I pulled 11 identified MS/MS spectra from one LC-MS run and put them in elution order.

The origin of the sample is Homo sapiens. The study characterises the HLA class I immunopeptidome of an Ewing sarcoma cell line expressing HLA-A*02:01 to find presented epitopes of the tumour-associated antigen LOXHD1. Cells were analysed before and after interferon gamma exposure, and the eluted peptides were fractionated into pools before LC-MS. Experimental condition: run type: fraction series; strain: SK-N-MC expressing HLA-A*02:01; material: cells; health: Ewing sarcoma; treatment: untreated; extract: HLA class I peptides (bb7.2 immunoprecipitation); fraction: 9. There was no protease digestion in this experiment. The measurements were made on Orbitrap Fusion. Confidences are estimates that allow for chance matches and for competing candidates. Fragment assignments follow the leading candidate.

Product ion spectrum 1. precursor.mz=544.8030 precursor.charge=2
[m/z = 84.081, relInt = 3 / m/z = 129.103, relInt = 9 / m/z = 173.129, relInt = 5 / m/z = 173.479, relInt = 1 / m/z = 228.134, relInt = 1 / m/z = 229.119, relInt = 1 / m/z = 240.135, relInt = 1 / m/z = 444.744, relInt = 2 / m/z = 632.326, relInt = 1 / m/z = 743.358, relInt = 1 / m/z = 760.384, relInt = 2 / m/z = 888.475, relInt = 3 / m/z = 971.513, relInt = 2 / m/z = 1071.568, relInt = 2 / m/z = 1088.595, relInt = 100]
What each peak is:
84.081: Imm-K-NH3
173.129: a2
228.134: y2-H2O
229.119: y2-NH3
444.744: y7²⁺
632.326: y5
743.358: y6-NH3
760.384: y6
888.475: y7
971.513: b8
1088.595: p
Proposed sequence: SLKQEKEQV (highly likely, 90%)
Modified residues: none
Matched intensity: 90%
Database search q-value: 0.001
Order taken from the database: S1-L2, E5-Q8

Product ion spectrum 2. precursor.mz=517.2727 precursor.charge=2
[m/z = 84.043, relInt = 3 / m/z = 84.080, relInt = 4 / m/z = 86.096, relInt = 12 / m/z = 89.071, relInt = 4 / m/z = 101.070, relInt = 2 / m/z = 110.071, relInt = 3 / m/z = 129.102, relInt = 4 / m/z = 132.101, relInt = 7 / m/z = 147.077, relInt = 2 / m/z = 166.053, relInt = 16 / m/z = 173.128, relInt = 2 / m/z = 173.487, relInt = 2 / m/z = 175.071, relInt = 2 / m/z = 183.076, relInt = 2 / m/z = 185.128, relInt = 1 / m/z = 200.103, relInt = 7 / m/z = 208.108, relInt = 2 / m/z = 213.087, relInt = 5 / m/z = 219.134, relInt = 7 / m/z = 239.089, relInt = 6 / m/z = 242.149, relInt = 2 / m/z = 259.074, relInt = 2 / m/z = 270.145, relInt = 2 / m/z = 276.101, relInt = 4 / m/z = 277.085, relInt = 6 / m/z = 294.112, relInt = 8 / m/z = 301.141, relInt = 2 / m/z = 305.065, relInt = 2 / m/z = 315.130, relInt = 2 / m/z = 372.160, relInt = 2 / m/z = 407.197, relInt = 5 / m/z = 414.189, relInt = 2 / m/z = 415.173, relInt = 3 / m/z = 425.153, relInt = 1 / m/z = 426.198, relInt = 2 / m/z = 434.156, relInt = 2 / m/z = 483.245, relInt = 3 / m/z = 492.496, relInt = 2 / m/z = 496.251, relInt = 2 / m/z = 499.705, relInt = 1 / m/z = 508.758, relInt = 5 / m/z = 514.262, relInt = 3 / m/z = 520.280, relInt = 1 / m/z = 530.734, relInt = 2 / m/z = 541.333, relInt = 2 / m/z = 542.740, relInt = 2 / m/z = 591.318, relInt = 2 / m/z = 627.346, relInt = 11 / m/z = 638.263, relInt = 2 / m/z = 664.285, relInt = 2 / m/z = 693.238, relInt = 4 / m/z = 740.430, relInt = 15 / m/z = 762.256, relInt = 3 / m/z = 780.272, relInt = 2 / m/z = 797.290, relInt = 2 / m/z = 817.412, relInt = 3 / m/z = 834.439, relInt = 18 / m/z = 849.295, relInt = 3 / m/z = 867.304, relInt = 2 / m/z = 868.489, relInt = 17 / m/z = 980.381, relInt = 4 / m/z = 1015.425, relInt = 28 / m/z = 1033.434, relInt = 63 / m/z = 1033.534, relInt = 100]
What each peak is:
84.043: Imm-Q-NH3
84.080: Imm-K-NH3
86.096: Imm-L/I
101.070: Imm-Q
166.053: y1
183.076: b2-NH3
200.103: b2
276.101: y2-H2O
277.085: y2-NH3
294.112: y2
315.130: b3
407.197: y3
426.198: b4-NH3
496.251: b5-H2O
508.758: p-NH3²⁺
514.262: b5
520.280: y4
591.318: y5
627.346: b6
740.430: b7
817.412: y7-NH3
834.439: y7
868.489: b8
1033.534: p
Proposed sequence: AQDKALLQM(ox) (almost certain, 99%)
Modified residues: oxidation on M9
Matched intensity: 57%
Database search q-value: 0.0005
Order taken from the database: A1-Q2

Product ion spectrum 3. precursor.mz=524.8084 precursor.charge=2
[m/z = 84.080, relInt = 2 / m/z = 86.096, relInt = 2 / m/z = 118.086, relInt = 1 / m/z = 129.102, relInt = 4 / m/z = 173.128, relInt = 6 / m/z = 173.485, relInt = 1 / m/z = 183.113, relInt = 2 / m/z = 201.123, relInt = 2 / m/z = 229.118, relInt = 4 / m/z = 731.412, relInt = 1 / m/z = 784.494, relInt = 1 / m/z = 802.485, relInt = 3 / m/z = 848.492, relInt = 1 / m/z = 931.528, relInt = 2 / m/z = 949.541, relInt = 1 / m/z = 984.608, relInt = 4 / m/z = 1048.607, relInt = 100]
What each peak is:
84.080: Imm-K-NH3
86.096: Imm-L/I
118.086: y1
173.128: a2
183.113: b2-H2O
201.123: b2
229.118: y2-H2O
784.494: y7-CH4SO
802.485: b7
848.492: y7
931.528: b8
1048.607: p
Proposed sequence: SLKM(ox)KVVEV (highly likely, 90%)
Modified residues: oxidation on M4
Matched intensity: 92%
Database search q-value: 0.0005
Order taken from the database: S1-L2, K3-V7

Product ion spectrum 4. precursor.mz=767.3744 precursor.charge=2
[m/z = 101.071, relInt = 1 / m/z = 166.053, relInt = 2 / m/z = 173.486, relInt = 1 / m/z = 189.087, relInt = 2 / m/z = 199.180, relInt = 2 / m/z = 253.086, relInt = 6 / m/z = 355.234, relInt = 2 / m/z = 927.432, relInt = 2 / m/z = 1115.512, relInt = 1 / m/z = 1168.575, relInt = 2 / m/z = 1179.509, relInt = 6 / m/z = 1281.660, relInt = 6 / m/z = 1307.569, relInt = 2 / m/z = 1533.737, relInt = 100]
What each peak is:
101.071: Imm-Q
166.053: y1
189.087: y2-CH4SO
199.180: a2
253.086: y2
355.234: b3
1115.512: y11-CH4SO
1168.575: b11
1179.509: y11
1281.660: b12
1307.569: y12
1533.737: p
Proposed sequence: LLQPSHYGQSGISM(ox) (highly likely, 90%)
Modified residues: oxidation on M14
Matched intensity: 98%
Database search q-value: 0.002
Order taken from the database: P4-G11

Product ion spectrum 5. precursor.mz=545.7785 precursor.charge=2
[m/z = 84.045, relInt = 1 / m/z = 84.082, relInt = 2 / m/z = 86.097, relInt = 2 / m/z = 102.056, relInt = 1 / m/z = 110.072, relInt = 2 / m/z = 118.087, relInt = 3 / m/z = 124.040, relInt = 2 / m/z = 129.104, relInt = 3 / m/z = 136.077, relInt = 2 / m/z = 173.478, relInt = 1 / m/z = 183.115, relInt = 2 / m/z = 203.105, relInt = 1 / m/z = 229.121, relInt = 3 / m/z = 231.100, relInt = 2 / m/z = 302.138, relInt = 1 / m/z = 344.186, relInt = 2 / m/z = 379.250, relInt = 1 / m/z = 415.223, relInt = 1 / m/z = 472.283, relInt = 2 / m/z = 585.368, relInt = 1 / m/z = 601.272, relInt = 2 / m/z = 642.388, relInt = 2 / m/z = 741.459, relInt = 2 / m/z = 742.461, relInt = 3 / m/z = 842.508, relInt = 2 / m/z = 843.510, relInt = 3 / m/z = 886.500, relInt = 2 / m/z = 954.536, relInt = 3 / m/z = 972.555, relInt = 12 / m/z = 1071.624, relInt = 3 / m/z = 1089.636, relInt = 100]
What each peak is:
84.082: Imm-K-NH3
86.097: Imm-L/I
229.121: y2-H2O
344.186: y3
472.283: y4
585.368: y5
601.272: b6-H2O
886.500: y8
Proposed sequence: GM(ox)DSVIKPLD (highly likely, 85%); or TELAQLMGEV (less likely, 5%)
Modified residues: oxidation on M2
Matched intensity: 10%
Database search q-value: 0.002
Order taken from the database: G1-M2, D3-V5, P8-D10

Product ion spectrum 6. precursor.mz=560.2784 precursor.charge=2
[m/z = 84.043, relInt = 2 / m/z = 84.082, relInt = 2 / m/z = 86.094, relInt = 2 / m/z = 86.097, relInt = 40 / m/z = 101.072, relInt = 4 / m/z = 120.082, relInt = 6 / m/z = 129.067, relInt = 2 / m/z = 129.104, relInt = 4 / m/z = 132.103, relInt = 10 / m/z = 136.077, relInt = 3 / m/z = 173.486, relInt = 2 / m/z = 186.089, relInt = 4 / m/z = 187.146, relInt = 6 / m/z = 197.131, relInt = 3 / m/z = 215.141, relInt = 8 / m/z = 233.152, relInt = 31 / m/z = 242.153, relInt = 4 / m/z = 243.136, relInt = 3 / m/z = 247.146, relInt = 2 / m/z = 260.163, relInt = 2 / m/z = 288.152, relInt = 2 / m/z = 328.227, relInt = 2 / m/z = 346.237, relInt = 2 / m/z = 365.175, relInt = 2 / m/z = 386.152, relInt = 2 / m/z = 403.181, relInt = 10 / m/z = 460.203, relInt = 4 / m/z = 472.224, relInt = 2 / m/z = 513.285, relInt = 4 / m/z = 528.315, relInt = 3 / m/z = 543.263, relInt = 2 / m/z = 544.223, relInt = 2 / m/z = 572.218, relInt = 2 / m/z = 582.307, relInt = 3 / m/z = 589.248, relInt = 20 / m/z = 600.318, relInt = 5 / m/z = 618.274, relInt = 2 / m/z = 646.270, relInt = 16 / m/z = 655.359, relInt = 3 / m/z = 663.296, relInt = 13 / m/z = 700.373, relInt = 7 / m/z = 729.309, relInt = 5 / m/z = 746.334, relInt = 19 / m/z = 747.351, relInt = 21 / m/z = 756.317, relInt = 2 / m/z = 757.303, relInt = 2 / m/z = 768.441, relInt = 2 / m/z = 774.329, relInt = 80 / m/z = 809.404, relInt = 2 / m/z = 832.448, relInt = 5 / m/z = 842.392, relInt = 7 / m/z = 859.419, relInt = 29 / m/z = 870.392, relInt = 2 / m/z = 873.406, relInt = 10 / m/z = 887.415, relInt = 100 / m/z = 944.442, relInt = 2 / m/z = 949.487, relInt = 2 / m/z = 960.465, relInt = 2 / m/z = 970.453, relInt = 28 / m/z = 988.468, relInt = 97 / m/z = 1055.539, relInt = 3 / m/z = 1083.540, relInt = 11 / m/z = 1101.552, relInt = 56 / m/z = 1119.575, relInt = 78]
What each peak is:
86.097: Imm-L/I
101.072: Imm-Q
132.103: y1
186.089: GQ internal
215.141: y2-H2O
233.152: y2
242.153: QL internal
288.152: b2
328.227: y3-H2O
346.237: y3
386.152: b3-NH3
403.181: b3
460.203: b4
572.218: b5-NH3
589.248: b5
618.274: a6
646.270: b6
746.334: a7
756.317: b7-H2O
757.303: b7-NH3
774.329: b7
859.419: a8
870.392: b8-NH3
887.415: b8
960.465: a9
970.453: b9-H2O
988.468: b9
Proposed sequence: RMDGEGQLTL (almost certain, 99%)
Modified residues: none
Matched intensity: 64%
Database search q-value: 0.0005
Order taken from the database: R1-M2

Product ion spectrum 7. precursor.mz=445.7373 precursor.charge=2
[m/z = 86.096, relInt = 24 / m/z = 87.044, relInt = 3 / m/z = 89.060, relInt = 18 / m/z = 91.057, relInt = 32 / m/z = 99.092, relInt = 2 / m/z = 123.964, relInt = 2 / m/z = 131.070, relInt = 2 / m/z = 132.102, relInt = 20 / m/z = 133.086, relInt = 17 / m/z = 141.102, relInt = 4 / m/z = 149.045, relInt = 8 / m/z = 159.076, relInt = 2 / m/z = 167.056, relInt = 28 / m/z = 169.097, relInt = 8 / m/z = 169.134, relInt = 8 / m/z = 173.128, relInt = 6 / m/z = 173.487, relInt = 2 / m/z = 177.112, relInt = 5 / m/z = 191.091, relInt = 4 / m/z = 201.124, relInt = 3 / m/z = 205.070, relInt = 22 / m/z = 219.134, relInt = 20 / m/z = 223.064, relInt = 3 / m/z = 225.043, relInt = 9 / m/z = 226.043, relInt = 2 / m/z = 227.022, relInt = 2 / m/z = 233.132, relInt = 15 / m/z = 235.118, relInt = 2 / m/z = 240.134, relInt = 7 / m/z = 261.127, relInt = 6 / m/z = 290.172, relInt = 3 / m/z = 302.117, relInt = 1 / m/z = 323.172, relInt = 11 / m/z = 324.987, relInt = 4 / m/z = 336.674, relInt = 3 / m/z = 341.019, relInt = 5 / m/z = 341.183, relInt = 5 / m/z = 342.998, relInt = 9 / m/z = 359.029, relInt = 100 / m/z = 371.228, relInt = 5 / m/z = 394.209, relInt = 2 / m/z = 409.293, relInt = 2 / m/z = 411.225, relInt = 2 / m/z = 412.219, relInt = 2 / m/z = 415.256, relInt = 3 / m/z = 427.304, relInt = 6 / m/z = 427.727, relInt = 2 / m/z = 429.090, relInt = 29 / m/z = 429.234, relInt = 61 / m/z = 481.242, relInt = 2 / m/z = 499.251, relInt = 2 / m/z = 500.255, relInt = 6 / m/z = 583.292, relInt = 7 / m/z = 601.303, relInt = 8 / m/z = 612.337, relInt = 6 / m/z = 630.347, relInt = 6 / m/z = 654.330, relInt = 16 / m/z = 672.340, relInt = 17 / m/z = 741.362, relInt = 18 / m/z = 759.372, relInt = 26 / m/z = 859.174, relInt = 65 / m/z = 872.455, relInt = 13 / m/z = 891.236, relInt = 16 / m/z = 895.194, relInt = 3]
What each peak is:
86.096: Imm-L/I
132.102: y1
201.124: y2-H2O
219.134: y2
233.132: a2
240.134: PAA internal
261.127: b2
290.172: y3
341.183: PAAT internal
412.219: PAATA internal
499.251: PAATAS internal
500.255: b5
583.292: b6-H2O
601.303: b6
612.337: y7-H2O
630.347: y7
654.330: b7-H2O
672.340: b7
741.362: b8-H2O
759.372: b8
Proposed sequence: M(ox)LPAATASL (almost certain, 99%)
Modified residues: oxidation on M1
Matched intensity: 29%
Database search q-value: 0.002
Order taken from the database: M1-L2, P3-A5

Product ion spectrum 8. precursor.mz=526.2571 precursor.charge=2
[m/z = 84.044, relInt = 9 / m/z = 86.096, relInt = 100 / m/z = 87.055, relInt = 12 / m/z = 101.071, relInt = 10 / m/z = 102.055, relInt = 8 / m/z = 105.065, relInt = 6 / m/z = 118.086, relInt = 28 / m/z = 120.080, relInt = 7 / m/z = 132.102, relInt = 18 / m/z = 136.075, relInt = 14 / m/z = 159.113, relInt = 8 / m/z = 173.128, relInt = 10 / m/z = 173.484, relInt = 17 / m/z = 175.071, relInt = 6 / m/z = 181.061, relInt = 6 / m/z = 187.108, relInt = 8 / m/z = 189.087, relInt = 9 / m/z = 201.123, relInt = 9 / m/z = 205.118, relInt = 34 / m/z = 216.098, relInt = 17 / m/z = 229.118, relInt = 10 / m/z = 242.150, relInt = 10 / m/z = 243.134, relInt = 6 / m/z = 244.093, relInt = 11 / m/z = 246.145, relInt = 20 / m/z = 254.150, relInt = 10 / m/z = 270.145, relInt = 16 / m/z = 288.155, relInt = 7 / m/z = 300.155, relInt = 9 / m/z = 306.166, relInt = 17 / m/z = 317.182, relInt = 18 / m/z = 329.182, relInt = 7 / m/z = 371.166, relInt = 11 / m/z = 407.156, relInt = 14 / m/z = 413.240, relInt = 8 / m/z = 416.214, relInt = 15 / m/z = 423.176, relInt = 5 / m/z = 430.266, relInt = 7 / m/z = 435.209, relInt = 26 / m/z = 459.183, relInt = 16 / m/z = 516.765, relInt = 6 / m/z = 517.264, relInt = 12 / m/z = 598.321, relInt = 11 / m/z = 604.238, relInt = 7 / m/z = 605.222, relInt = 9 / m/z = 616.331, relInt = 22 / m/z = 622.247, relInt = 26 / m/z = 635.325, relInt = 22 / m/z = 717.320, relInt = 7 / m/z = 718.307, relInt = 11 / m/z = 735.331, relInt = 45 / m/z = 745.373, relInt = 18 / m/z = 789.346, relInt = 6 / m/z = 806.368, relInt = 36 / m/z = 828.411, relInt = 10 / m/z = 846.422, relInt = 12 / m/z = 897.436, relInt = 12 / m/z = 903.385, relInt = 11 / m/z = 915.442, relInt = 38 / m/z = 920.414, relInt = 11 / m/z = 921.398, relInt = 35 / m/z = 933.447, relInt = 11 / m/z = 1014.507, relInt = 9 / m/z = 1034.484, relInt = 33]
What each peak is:
84.044: Imm-E-H2O
86.096: Imm-L/I
87.055: Imm-N
101.071: Imm-Q
102.055: Imm-E
132.102: y1
136.075: Imm-Y
216.098: b2
229.118: y2-NH3
244.093: NE internal
246.145: y2
300.155: y3-NH3
317.182: y3
407.156: NEY internal
413.240: y4-NH3
430.266: y4
459.183: b4
604.238: b5-H2O
605.222: b5-NH3
622.247: b5
717.320: b6-H2O
718.307: b6-NH3
735.331: b6
789.346: b7-NH3
806.368: b7
903.385: b8-NH3
920.414: b8
Proposed sequence: SQNEYIANL (almost certain, 99%)
Modified residues: none
Matched intensity: 47%
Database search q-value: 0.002
Order taken from the database: S1-Q2, N3-E4

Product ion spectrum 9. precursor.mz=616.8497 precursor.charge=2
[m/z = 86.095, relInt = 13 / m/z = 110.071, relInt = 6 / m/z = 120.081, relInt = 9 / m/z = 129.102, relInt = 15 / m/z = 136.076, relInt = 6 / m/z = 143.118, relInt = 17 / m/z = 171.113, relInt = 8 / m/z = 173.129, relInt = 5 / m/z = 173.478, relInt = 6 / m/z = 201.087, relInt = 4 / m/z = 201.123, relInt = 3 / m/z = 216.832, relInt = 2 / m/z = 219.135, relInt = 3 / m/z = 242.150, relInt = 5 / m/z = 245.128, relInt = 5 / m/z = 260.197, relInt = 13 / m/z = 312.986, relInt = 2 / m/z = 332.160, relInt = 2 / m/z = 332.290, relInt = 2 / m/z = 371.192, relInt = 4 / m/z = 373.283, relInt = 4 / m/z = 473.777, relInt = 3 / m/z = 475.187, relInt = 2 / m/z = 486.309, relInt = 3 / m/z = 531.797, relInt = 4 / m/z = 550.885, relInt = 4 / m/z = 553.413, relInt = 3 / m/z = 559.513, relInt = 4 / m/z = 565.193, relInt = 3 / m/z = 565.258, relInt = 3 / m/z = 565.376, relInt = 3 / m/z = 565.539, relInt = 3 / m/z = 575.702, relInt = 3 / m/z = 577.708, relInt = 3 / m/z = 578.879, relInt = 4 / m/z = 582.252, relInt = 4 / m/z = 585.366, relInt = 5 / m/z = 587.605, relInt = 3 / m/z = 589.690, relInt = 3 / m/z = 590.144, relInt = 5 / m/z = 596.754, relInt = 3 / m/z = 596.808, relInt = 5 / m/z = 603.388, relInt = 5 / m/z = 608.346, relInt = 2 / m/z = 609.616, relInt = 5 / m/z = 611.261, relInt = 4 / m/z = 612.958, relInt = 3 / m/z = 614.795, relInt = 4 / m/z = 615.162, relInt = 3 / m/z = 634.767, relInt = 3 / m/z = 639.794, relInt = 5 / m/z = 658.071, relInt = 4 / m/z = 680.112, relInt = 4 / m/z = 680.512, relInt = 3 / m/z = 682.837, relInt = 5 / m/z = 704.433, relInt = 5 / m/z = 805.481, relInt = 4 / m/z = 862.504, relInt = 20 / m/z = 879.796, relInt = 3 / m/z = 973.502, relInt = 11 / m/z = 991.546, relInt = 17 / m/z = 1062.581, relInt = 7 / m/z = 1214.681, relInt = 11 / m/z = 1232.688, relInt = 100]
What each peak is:
86.095: Imm-L/I
120.081: Imm-F
143.118: a2
171.113: b2
242.150: b3
260.197: y2
332.160: SPF internal
371.192: b4
373.283: y3
486.309: PFIK internal
531.797: y10²⁺
704.433: y6
805.481: y7
862.504: y8
973.502: b10
991.546: y9
1062.581: y10
1232.688: p
Proposed sequence: GLAEGTSPFIKL (almost certain, 99%)
Modified residues: none
Matched intensity: 56%
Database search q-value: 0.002
Order taken from the database: G1-L2, S7-F9, K11-L12

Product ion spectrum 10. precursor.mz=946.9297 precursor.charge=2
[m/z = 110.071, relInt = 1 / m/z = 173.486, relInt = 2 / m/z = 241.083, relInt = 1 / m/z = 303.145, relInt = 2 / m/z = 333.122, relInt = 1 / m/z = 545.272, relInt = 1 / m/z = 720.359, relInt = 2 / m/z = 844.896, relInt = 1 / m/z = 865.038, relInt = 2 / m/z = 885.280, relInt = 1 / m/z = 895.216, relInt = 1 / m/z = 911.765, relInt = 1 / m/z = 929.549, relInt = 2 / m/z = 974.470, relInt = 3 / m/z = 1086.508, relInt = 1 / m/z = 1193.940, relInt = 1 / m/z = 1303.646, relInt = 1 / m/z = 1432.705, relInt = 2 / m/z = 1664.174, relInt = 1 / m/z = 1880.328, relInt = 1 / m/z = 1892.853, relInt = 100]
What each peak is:
110.071: Imm-H
303.145: y2
333.122: b3
545.272: y4
844.896: y14²⁺
974.470: y8
1892.853: p
Proposed sequence: GM(ox)QEESLQGSWVELHF (highly likely, 90%)
Modified residues: oxidation on M2
Matched intensity: 85%
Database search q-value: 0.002
Order taken from the database: G1-M2, E4-Q8, G9-V12, E13-L14, H15-F16

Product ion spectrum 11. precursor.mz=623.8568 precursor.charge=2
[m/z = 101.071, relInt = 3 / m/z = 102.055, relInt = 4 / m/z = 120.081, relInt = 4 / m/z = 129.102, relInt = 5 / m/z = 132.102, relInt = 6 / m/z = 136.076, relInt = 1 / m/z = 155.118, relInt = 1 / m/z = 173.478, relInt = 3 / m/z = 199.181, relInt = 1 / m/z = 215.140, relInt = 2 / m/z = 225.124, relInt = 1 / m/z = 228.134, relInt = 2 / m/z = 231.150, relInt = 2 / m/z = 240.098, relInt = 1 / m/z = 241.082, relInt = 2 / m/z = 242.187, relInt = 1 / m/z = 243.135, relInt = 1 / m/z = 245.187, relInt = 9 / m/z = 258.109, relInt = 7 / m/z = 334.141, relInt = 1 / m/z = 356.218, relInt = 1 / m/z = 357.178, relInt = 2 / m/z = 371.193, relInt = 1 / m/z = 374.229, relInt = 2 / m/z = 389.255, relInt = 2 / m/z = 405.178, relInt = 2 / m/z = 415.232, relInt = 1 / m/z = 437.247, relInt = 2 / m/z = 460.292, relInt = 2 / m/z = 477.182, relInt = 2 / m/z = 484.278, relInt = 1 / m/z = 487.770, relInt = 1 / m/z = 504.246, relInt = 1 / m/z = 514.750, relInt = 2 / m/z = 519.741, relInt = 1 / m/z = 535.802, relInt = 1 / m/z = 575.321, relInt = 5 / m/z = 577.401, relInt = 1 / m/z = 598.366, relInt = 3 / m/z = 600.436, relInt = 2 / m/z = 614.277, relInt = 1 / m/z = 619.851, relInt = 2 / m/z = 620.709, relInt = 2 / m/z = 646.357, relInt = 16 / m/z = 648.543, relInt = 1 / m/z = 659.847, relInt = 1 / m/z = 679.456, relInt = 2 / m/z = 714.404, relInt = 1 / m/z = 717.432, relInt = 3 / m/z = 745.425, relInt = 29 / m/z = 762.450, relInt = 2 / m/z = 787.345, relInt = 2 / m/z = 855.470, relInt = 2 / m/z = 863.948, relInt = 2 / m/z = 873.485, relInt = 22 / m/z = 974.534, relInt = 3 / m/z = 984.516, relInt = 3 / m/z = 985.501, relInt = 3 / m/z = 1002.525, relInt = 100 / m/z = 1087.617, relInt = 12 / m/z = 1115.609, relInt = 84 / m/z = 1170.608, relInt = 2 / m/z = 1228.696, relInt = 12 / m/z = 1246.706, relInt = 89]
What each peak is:
101.071: Imm-Q
102.055: Imm-E
120.081: Imm-F
132.102: y1
215.140: EL-CO internal
225.124: EL-H2O internal
228.134: VQ internal
240.098: QE-H2O internal
242.187: b2
243.135: EL internal
245.187: y2
258.109: QE internal
334.141: FAD internal
356.218: y3-H2O
357.178: VQE internal
371.193: QEL internal
374.229: y3
389.255: b3
405.178: FADA internal
437.247: b8²⁺
460.292: b4
484.278: y4-H2O
575.321: b5
646.357: b6
717.432: a7
745.425: b7
855.470: b8-H2O
873.485: b8
974.534: a9
984.516: b9-H2O
985.501: b9-NH3
1002.525: b9
1087.617: a10
1115.609: b10
1246.706: p
Proposed sequence: KLFADAVQELL (almost certain, 99%)
Modified residues: none
Matched intensity: 87%
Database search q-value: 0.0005
Order taken from the database: K1-L2